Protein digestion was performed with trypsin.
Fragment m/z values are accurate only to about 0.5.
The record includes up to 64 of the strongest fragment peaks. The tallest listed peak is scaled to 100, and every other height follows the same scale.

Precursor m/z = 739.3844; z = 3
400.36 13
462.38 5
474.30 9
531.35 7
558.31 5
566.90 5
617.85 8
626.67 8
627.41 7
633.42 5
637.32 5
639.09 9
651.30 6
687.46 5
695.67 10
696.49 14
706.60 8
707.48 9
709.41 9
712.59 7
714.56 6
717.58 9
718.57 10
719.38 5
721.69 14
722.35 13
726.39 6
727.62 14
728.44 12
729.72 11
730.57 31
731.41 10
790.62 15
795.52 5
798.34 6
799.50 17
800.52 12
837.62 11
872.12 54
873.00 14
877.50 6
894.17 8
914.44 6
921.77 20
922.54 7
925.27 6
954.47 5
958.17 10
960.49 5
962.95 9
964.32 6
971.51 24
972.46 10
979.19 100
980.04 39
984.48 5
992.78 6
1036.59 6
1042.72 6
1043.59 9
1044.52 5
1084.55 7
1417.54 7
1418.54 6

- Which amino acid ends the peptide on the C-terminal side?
  K, that is, lysine.

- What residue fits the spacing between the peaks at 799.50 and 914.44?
  Gap: 114.94 | Match: aspartate (D) | Residue mass: 115.03

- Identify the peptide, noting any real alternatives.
  MKDVYVNNPALGDPNALEKK
How sure: near certain

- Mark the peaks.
  799.50,y7
400.36,y7(2+)
914.44,y8
1084.55,y10
790.62,y15(2+)
872.12,y16(2+)
921.77,y17(2+)
979.19,y18(2+)
474.30,b4
637.32,b5
964.32,b8
531.35,b9(2+)
566.90,b10(2+)
1417.54,b13
709.41,b13(2+)
954.47,y9-NH3
962.95,b18-NH3(2+) or b18-H2O(2+)
971.51,y9 or b18(2+)
1418.54,b13+i

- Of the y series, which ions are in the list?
  y7, y8, y10, y15, y16, y17 and y18.

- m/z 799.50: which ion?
  For m/z 799.50, the assignment is y7: the last 7 residues (PNALEKK), charge 1+.

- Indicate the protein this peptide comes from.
  Formin-binding protein 1-like protein (A0A8W8KZG0), residues 385 to 404 (other genes whose proteins hold it: 1).